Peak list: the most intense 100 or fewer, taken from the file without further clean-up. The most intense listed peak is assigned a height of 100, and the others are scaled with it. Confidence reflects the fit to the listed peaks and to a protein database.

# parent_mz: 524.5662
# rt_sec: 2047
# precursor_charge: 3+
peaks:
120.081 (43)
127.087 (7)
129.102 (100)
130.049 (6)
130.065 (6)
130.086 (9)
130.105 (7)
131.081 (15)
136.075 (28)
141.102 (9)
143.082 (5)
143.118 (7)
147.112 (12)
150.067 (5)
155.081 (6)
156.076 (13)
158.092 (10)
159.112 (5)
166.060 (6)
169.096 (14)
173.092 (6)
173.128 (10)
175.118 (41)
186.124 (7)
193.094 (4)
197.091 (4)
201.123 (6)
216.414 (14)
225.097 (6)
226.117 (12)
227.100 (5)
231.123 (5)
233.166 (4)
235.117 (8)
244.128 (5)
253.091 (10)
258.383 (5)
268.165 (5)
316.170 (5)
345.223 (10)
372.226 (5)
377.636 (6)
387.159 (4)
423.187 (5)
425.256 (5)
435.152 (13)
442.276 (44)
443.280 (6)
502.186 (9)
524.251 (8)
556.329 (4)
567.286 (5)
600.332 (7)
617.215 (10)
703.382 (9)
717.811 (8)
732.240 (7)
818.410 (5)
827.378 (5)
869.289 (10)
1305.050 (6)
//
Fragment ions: 175.12: y_1; 345.22: y_3; 442.28: y_4; 703.38: y_6; 818.41: y_7; 717.81: y_12²⁺; 253.09: b_2; 377.64: b_6²⁺; 869.29: b_7; 435.15: b_7²⁺; 158.09: y_1-NH3; 425.26: y_4-NH3; 225.10: a_2; 268.17: PAV internal; 387.16: DDR internal; 502.19: DDRD internal; 120.08: imm(F); 443.28: y_4 M+1
Potential peptides:
1. HDDRDDDFNPAVR (0.99)
PTMs: none
Theoretical neutral mass: 1570.6760 Da
Share of listed intensity explained: 37%
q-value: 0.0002
Neutral mass: 1570.677 Da
Order taken from the database: D3-D6, F8-N9, A11-V12

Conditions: Sample details: material: conidial surface peptides (trypsin shaving); medium: potato dextrose agar. Proteolysis was carried out with trypsin. The data come from Q Exactive HF.